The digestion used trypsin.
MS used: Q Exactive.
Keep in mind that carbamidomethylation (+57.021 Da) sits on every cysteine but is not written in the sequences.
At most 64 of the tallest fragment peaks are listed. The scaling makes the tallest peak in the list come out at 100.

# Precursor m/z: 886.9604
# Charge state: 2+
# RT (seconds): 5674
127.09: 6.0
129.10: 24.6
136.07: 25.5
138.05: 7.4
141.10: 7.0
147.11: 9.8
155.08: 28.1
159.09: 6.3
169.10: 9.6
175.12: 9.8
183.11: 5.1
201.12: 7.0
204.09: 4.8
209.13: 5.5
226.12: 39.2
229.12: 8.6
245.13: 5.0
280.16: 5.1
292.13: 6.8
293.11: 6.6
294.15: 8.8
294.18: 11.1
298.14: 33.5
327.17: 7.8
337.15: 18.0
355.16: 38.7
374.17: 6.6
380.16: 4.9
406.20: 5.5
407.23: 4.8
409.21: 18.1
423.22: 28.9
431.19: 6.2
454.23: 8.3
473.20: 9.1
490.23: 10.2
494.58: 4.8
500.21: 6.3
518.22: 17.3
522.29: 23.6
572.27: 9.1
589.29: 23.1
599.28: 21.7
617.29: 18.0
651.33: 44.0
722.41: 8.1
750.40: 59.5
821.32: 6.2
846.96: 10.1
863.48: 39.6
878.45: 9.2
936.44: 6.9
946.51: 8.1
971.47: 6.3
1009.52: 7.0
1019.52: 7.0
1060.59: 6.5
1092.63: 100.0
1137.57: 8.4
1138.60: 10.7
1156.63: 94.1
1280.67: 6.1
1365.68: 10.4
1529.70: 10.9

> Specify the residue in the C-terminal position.
K (lysine).

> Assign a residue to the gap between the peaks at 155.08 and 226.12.
Subtraction gives 71.04, which matches the residue mass of alanine (A) (71.04).

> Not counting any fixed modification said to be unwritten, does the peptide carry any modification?
Yes. Mods: oxidation on M15.

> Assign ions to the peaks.
127.09 a2+
129.10 y1-H2O+
136.07 imm. Y
147.11 y1+
155.08 b2+
226.12 b3+
294.15 y2+
294.18 int VPP
298.14 int PAE
327.17 a4+
337.15 b4-H2O+
355.16 b4+
407.23 y3+
423.22 int PPVE
490.23 a5+
500.21 b5-H2O+
518.22 b5+
522.29 int PPVEV
599.28 b6-H2O+
617.29 b6+
651.33 int PPVEVE
878.45 prec-NH3++
1092.63 y10-CH4SO+
1156.63 y10+

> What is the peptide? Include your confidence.
GPAEYVPPVEVEVIM[+15.9949]K
Confidence in the match: 99%

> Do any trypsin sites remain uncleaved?
None.

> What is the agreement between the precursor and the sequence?
Expected m/z 886.9606; deviation -0.2 ppm.

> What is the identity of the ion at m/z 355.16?
The annotation at m/z 355.16 is b4+, which stands for the first 4 residues (GPAE), charge 1+.